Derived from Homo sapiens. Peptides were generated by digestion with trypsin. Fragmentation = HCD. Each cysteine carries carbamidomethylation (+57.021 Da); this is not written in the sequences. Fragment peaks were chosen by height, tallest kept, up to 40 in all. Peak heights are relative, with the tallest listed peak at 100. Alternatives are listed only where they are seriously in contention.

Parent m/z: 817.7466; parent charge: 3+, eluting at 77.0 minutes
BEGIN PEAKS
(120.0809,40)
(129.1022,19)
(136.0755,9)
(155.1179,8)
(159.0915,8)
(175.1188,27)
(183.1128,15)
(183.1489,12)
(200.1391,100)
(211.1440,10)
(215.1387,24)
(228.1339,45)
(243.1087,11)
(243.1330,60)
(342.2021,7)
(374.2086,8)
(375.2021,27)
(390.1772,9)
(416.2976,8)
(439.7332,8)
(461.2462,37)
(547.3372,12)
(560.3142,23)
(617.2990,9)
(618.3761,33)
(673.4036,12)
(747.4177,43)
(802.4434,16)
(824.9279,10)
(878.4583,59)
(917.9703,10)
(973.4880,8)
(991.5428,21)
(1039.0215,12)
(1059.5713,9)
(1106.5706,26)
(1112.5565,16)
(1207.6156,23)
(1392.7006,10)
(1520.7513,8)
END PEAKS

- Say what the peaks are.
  {"175.1188": "y1+ +R", "416.2976": "y3+ +LK", "547.3372": "y4+ +M", "618.3761": "y5+ +A", "747.4177": "y6+ +E", "374.2086": "y6++", "878.4583": "y7+ +M", "439.7332": "y7++", "991.5428": "y8+ +I", "1106.5706": "y9+ +D", "1207.6156": "y10+ +T", "1392.7006": "y12+ +NA", "1520.7513": "y13+ +Q", "824.9279": "y14++ +K", "917.9703": "y15++ +W", "1039.0215": "y17++ +NQ", "1112.5565": "y18++ +F", "228.1339": "b2+ +NL", "375.2021": "b3+ +F", "617.2990": "b5+ +NQ", "973.4880": "y16-NH3++", "200.1391": "a2+", "243.1087": "internal NQ", "390.1772": "internal FNQ", "120.0809": "immonium F", "159.0915": "immonium W"}

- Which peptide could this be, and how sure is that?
  NLFNQWKQNATDIMEAMLKR, almost certain

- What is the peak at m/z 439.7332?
  The peak at m/z 439.7332 is assigned to y7++, which represents the last 7 residues (MEAMLKR), charge 2+.